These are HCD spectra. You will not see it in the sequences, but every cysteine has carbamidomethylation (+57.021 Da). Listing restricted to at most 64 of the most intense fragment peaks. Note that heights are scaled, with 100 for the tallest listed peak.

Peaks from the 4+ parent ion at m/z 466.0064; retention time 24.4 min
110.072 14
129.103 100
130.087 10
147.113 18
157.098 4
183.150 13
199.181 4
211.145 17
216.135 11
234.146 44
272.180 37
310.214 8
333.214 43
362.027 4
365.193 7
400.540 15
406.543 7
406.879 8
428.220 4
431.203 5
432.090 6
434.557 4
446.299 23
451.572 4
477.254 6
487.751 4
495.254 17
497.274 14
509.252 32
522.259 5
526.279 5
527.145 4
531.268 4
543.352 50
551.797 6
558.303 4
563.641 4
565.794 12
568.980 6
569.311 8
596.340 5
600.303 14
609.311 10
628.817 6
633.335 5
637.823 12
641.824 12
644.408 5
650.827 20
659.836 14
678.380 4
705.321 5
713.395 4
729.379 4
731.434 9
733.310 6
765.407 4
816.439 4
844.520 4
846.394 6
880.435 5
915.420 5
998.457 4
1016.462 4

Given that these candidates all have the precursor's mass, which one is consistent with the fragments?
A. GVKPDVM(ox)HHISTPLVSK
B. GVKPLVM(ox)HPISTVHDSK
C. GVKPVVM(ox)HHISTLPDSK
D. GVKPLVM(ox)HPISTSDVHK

The peptide is GVKPDVM(ox)HHISTPLVSK (A).

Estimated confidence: very strong, 99%
Ion assignments: 110.072 (immonium H), 129.103 (a2), 130.087 (y1-NH3), 147.113 (y1), 157.098 (b2), 183.150 (int PL-CO), 211.145 (int PL), 216.135 (y2-H2O), 234.146 (y2), 272.180 (y5²⁺), 310.214 (int PLV), 333.214 (y3), 406.543 (b11³⁺), 406.879 (b11³⁺+i), 446.299 (y4), 497.274 (b5), 509.252 (b9²⁺), 526.279 (y14³⁺), 543.352 (y5), 565.794 (b10²⁺), 568.980 (y15³⁺), 569.311 (y15³⁺+i), 596.340 (b6), 600.303 (b11-H2O²⁺), 609.311 (b11²⁺), 633.335 (y11²⁺), 650.827 (b12-H2O²⁺), 659.836 (b12²⁺), 731.434 (y7), 733.310 (int PDVM(ox)HH), 816.439 (b8-CH4SO), 844.520 (y8), 880.435 (b8)